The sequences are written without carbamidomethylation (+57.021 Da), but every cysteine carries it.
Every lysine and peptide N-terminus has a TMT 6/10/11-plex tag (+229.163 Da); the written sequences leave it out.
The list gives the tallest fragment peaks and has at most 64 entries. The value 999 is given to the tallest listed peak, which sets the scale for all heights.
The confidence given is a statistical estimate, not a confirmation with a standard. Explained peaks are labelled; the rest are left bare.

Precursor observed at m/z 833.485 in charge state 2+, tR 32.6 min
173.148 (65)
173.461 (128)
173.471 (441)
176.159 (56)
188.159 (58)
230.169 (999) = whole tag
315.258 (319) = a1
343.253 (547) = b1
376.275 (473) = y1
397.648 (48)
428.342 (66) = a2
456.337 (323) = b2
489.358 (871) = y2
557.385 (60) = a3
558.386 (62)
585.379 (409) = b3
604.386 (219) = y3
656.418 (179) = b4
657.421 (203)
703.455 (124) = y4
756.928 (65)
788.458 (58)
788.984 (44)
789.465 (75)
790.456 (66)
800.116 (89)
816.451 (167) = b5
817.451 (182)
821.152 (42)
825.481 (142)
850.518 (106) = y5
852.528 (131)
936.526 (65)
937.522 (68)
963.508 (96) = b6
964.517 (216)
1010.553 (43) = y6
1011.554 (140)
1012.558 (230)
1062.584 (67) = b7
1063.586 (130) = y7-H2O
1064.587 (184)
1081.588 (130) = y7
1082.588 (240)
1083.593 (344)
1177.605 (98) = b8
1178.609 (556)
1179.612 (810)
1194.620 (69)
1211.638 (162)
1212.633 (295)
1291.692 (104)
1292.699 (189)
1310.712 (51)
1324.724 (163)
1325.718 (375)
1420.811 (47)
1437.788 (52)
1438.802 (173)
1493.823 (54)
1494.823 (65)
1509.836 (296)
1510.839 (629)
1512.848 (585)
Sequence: LLEACFVDLK
Certainty: 0.99
PTMs: only the fixed ones | Calculated mass: 1664.9577 Da | Intensity explained: 40% | Cleavages seen: 9 of 9 | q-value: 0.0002 | Protein match: Malate dehydrogenase (CTHT_0032190, G0S4Z3) | Species: Chaetomium thermophilum | Observed mass: 1664.955 Da | Order not shown by the fragments: none

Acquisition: The sample derives from Thermochaetoides thermophila. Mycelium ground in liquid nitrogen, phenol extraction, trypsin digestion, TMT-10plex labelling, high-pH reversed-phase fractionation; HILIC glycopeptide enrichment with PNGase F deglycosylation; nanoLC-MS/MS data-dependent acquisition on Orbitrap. The enzyme used for digestion was trypsin. The measurements used Q Exactive Plus as the mass spectrometer and HCD for fragmentation.